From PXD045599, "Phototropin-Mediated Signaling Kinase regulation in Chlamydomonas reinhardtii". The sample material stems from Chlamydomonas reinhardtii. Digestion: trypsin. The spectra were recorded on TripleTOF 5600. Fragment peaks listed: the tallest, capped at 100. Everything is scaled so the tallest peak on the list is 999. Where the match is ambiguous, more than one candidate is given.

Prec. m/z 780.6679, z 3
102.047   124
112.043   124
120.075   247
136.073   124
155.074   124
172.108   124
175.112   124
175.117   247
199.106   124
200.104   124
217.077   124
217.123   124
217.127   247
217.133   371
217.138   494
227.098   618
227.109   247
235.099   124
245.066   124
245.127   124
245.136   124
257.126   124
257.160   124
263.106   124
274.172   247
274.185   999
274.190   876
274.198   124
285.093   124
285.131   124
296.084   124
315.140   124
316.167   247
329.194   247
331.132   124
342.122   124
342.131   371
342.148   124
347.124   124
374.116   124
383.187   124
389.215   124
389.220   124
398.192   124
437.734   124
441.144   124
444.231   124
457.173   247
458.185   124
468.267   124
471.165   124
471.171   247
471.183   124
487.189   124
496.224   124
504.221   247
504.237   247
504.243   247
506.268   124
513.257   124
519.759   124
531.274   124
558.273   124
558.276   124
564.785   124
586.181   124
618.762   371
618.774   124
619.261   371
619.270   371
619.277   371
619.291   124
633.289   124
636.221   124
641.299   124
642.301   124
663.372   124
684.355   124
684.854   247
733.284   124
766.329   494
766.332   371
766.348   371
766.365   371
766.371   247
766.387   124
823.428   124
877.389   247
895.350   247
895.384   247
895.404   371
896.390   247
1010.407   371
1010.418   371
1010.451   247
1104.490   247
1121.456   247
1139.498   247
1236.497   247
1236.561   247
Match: MIAQNTSQDDPEDEFDDDVR
Probability correct: 0.99
Mods: none
Elemental formula: C94H142N26O42S
Monoisotopic mass: 2338.9496 Da
Mass error: +13.8 ppm
What each peak is:
- 274.190: y2
- 217.138: a2
- 342.131: internal DPE
- 618.762: y10^2
- 619.261: y10^2 isotope
- 619.270: y5
- 766.332: y6
- 1010.407: y8
- 175.117: y1
- 316.167: b3
- 471.171: internal PEDE
- 504.243: y4
- 895.384: y7
- 896.390: y7 isotope
- 1121.456: y9-18
- 1236.497: y10
- 245.136: b2
- 257.160: y2-17
- 389.215: y3
- 444.231: b4
- 558.273: b5
- 641.299: b6-18
- 642.301: b6-17